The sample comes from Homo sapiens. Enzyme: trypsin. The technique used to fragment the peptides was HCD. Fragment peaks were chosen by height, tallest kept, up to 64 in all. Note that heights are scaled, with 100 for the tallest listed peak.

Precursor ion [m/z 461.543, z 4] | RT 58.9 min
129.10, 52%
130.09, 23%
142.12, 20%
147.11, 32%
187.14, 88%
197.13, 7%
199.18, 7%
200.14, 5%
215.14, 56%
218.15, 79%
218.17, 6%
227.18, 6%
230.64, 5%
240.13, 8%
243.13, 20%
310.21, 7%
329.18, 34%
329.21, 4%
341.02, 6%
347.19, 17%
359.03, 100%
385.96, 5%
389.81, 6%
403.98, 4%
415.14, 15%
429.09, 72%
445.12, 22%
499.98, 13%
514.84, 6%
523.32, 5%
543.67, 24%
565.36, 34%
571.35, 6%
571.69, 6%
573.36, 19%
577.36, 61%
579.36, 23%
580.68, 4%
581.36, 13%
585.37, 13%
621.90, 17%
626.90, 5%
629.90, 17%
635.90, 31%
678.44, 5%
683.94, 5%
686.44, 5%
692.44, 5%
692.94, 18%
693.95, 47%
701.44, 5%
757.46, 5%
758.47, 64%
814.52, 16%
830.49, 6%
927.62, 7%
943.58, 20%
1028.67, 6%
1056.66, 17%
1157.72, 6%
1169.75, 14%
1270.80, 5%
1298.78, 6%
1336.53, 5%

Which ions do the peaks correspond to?
- 129.10: y1-H2O
- 130.09: y1-NH3
- 147.11: y1
- 187.14: a2
- 197.13: b2-H2O
- 199.18: internal LL-CO
- 200.14: y2-H2O
- 215.14: b2
- 218.15: y2
- 227.18: internal LL
- 230.64: y4 2+
- 243.13: internal LE
- 310.21: b3-H2O
- 329.18: y3-H2O
- 347.19: y3
- 543.67: y14 3+
- 573.36: y5
- 577.36: y15 3+
- 579.36: b10 2+
- 626.90: b11-H2O 2+
- 629.90: y11 2+
- 635.90: b11 2+
- 686.44: y6
- 692.44: b12 2+
- 693.95: y12 2+
- 758.47: y13 2+
- 1157.72: b10
- 1270.80: b11

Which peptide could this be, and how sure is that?
LTLEKVFRGLLLLEAK
Chance of being right: 99%

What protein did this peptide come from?
GrpE protein homolog 2, mitochondrial (GRPEL2, Q8TAA5), residues 138 to 153.